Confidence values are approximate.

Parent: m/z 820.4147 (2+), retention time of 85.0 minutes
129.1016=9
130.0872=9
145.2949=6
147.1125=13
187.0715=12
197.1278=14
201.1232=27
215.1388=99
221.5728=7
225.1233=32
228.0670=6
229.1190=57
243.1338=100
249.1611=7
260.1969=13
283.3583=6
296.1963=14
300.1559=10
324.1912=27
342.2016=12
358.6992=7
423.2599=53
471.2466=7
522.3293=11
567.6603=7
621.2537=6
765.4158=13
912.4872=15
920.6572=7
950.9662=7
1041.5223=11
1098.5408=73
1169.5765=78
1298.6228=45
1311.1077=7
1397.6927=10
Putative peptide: ELVEAGEFNEVYIK [99%]
Calculated mass: 1638.8141 Da; Mass error: +0.5 ppm; Share of listed intensity explained: 88%; From protein: Probable adenylyl-sulfate kinase (cysC, O34577); Residues: 118-131; Taxon: Bacillus subtilis; Measured neutral mass: 1638.815 Da; Order taken from the database: E1-L2, N9-E10
Matched peaks:
129.1016=9 y(1)-H2O
130.0872=9 y(1)-NH3
145.2949=6 ?
147.1125=13 y(1)
187.0715=12 int(GE)
197.1278=14 ?
201.1232=27 int(VE-CO)
215.1388=99 a(2)
221.5728=7 ?
225.1233=32 b(2)-H2O
228.0670=6 ?
229.1190=57 int(VE)
243.1338=100 b(2)
249.1611=7 ?
260.1969=13 y(2)
283.3583=6 ?
296.1963=14 ?
300.1559=10 int(VEA)
324.1912=27 b(3)-H2O
342.2016=12 b(3)
358.6992=7 ?
423.2599=53 y(3)
471.2466=7 b(4)
522.3293=11 y(4)
567.6603=7 ?
621.2537=6 ?
765.4158=13 y(6)
912.4872=15 y(7)
920.6572=7 ?
950.9662=7 ?
1041.5223=11 y(8)
1098.5408=73 y(9)
1169.5765=78 y(10)
1298.6228=45 y(11)
1311.1077=7 ?
1397.6927=10 y(12)

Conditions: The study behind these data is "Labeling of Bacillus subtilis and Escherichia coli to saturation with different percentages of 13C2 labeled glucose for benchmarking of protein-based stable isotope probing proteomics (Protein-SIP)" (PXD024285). Organisms in this study: Escherichia coli and Bacillus subtilis subsp. subtilis 6051-HGW. Enzyme used for proteolysis: trypsin. Fragmentation: HCD; instrument: Q Exactive Plus.